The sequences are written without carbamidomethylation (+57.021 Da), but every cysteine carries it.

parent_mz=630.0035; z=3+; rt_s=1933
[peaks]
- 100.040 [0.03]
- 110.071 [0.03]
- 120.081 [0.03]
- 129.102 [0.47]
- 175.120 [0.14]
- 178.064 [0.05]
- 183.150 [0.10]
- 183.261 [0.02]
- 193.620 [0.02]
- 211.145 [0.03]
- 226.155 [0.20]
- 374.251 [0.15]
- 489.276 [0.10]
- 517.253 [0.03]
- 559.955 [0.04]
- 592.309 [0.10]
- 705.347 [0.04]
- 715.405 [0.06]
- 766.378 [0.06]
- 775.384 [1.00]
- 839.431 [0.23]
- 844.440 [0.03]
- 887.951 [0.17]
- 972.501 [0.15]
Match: LPKPSRDELFTDDKAR
Confidence in the match: 0.90
Next best: none
Precursor error: +1.9 ppm
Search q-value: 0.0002
From protein: Carnitine O-palmitoyltransferase 2, mitochondrial (CPT2, P23786)
Organism: Homo sapiens
Labelled peaks: F immonium (120.081); y1 (175.120); a2 (183.150); b2 (211.145); internal PK (226.155); y3 (374.251); y4 (489.276); y14+++ (559.955); y15+++ (592.309); y6 (705.347); y13-H2O++ (766.378); y13++ (775.384); y14++ (839.431); y15++ (887.951)

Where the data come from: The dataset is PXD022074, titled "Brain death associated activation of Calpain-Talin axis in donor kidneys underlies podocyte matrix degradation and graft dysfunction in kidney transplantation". Source organism: Homo sapiens. The sample: run type: fraction series; material: kidney cortex biopsy, pooled; fraction: gel slice 11. Enzyme used for proteolysis: trypsin. Acquisition was done on Q Exactive HF.